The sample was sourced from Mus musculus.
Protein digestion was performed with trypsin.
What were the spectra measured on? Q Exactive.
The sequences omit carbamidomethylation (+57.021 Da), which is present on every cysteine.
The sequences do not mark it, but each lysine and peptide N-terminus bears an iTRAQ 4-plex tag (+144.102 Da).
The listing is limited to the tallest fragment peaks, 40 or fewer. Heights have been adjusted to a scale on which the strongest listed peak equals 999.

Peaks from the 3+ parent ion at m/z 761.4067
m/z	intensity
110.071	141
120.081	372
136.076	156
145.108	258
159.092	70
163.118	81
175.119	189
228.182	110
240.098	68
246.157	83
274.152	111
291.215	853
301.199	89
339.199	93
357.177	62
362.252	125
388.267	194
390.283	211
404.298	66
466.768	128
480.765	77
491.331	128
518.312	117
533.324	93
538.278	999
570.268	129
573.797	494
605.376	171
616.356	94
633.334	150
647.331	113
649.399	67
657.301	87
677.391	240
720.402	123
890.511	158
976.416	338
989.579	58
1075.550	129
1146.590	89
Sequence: EMKPWDAFVGLDNTVK (fairly high, 90%)
PTMs: only the fixed ones
Elemental formula: C96[13C]9H164N23[15N]3O28S
Error: -7.0 ppm
Intensity explained: 67%
Cleavages seen: 12 of 15
Neutral mass: 2281.198 Da
Residues the ladder does not order: M2-K3, P4-W5, G10-L11
Explained peaks:
Imm-F: 120.081
cleaved tag: 145.108
Imm-W: 159.092
a1: 246.157
b1: 274.152
y1: 291.215
b3^2+: 339.199
y2: 390.283
b5^2+: 480.765
y3: 491.331
b6^2+: 538.278
b7^2+: 573.797
y4: 605.376
b8^2+: 647.331
a3: 649.399
b3: 677.391
y5: 720.402
y7: 890.511
y8: 989.579
b6: 1075.550
b7: 1146.590